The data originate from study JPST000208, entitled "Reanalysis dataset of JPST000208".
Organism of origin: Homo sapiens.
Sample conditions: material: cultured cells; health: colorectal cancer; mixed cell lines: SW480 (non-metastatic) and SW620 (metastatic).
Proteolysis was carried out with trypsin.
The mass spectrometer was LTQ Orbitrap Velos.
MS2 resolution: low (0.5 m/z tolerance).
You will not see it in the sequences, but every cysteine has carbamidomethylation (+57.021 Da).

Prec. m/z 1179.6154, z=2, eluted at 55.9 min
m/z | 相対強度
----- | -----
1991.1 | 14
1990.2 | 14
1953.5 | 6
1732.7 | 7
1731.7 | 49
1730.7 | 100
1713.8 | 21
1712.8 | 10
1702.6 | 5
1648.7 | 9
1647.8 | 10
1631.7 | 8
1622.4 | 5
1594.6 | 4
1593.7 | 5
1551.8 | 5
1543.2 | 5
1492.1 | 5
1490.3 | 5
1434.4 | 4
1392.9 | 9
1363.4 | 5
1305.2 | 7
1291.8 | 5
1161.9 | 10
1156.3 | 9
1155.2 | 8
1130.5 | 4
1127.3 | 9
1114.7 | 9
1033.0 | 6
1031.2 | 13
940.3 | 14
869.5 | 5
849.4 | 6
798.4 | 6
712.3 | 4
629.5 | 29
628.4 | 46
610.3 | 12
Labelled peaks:
628.4 → y6
798.4 → y8
869.5 → y9
940.3 → y10
1392.9 → y14
1647.8 → y17
1990.2 → y21
1031.2 → y22(2+)
1631.7 → b17
1730.7 → b18
1712.8 → b18-H2O
1713.8 → b18-NH3
610.3 → b6 or y6-H2O
1648.7 → y17 isotope
1731.7 → b18 isotope
1991.1 → y21 isotope
Best hit: HCAPSGTPTGPEILAAAVPPSSLK (0.90)
Modified residues: only the fixed ones | Chemical formula: C103H168N28O33S | Calculated monoisotopic mass: 2357.2049 Da | Protein match: 40S small subunit processome assembly factor 1 (FSAF1, Q8NDD1) | Residues: 99-122 | Taxon: Homo sapiens | Observed mass: 2357.216 Da | Residues the ladder does not order: H1-C2, P4-T7, P8-G10, P11-L14, P19-K24